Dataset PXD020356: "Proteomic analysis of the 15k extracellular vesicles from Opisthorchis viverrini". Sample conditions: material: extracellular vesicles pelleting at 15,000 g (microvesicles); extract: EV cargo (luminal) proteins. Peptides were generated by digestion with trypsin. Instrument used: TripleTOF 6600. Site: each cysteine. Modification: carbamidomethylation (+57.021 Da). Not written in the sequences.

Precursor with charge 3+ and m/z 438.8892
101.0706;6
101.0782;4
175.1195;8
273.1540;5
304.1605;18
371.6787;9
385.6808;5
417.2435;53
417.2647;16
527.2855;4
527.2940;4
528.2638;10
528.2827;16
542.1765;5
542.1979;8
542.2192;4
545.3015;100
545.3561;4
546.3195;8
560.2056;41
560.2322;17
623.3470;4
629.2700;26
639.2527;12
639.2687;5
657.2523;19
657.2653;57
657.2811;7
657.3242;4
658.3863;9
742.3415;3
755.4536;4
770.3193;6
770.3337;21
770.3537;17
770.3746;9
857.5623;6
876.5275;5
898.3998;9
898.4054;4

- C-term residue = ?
  That is arginine (R).

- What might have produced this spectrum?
  - YHGDSPLQLER | 0.90

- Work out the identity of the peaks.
  175.1195: y1
304.1605: y2
417.2435: y3
545.3015: y4
273.1540: y4++
658.3863: y5
755.4536: y6
560.2056: b5
657.2653: b6
770.3537: b7
385.6808: b7++
898.4054: b8
527.2940: y4-H2O
528.2827: y4-NH3
542.1979: b5-H2O
639.2527: b6-H2O
629.2700: a6
101.0706: imm. Q